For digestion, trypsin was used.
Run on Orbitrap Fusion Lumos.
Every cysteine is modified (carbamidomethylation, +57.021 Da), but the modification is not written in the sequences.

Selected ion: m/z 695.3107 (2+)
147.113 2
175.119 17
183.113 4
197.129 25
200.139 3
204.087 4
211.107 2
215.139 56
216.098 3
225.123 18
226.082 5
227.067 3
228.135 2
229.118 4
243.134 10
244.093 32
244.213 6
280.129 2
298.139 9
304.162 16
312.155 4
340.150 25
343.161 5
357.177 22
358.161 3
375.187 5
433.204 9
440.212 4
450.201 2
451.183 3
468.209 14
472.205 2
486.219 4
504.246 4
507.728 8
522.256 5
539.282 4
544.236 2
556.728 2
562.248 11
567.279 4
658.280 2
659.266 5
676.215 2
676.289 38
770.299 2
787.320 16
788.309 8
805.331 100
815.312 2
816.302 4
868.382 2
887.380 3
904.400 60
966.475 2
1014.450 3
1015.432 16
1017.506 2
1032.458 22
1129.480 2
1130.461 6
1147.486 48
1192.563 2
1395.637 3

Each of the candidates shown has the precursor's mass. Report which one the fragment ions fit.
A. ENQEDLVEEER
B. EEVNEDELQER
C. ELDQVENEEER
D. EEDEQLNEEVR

C

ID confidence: 0.99
Annotated peaks:
* 175.119 = y1
* 304.162 = y2
* 433.204 = y3
* 562.248 = y4
* 676.289 = y5
* 805.331 = y6
* 904.400 = y7
* 1032.458 = y8
* 1147.486 = y9
* 243.134 = b2
* 358.161 = b3
* 486.219 = b4
* 544.236 = y4-H2O
* 658.280 = y5-H2O
* 659.266 = y5-NH3
* 787.320 = y6-H2O
* 788.309 = y6-NH3
* 887.380 = y7-NH3
* 1014.450 = y8-H2O
* 1015.432 = y8-NH3
* 507.728 = y8-H2O++
* 1129.480 = y9-H2O
* 1130.461 = y9-NH3
* 225.123 = b2-H2O
* 340.150 = b3-H2O
* 468.209 = b4-H2O
* 567.279 = b5-H2O
* 215.139 = a2
* 200.139 = internal QV-CO
* 216.098 = internal DQ-CO
* 228.135 = internal QV
* 229.118 = internal LD
* 244.093 = internal DQ
* 343.161 = internal DQV
* 357.177 = internal LDQ
* 472.205 = internal DQVE